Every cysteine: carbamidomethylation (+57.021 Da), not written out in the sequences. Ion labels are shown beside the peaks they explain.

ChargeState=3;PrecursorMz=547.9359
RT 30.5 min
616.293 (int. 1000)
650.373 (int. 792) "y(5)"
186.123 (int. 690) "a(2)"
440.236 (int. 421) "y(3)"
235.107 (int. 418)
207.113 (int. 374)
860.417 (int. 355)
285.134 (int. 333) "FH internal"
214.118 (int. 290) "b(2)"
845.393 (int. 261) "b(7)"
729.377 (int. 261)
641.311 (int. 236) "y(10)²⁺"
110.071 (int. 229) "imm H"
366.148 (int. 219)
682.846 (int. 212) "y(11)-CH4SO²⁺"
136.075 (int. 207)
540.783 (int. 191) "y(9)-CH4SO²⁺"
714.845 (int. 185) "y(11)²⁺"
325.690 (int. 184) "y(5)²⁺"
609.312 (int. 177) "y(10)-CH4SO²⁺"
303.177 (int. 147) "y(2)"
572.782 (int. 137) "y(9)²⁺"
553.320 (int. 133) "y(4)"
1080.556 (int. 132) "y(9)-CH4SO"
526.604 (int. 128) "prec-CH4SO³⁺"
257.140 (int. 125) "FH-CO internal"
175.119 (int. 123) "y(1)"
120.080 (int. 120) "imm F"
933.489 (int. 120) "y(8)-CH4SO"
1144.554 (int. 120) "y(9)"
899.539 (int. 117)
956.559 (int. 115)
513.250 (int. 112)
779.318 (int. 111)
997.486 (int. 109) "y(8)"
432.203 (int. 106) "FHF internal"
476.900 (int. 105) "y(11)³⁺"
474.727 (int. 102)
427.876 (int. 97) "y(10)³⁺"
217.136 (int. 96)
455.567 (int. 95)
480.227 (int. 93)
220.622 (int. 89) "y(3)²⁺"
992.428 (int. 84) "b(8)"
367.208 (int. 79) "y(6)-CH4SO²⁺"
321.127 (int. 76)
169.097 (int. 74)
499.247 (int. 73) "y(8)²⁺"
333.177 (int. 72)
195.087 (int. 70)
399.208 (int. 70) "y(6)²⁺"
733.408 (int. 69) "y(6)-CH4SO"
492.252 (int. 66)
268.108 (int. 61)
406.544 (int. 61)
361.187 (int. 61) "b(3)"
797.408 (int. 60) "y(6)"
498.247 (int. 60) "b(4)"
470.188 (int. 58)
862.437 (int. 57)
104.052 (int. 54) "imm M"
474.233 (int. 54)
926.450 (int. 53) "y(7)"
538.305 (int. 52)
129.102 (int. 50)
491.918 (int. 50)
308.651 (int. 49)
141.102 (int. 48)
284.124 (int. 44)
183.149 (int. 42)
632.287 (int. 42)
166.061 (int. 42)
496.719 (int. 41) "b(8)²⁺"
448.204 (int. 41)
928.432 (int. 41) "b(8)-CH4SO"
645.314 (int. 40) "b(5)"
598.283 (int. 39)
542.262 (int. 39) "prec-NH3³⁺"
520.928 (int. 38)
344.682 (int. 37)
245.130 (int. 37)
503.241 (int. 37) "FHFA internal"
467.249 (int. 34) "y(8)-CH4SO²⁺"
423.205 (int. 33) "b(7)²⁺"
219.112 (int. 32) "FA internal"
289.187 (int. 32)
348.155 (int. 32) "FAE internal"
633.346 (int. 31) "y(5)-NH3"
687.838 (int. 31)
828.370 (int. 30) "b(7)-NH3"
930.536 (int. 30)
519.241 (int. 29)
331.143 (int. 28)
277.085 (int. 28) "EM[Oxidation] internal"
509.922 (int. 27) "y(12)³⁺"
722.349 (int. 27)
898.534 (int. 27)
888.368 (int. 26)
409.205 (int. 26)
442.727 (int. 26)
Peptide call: NVFHFAEM[Oxidation]PLHQR, probability 99%
Modifications: oxidation on M8
Formula: C74H108N22O19S
Theoretical neutral mass: 1640.7882 Da
Share of listed intensity explained: 58%
Neutral mass: 1640.786 Da
Stretches of unproven order: none
Probable co-eluting peptide: AYMIPADGEK, charge 2, m/z 547.76; its peaks: b(2) 235.107, y(3) 333.177, b(3) 366.148, y(4) 448.204, y(5) 519.241, y(6) 616.293, y(7) 729.377, y(8) 860.417

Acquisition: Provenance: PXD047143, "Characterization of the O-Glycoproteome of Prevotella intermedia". Biological source: Prevotella intermedia ATCC 25611 = DSM 20706. Sample details: strain: ATCC 25611. Digestion of the proteins employed trypsin. Spectra from Orbitrap Fusion Lumos.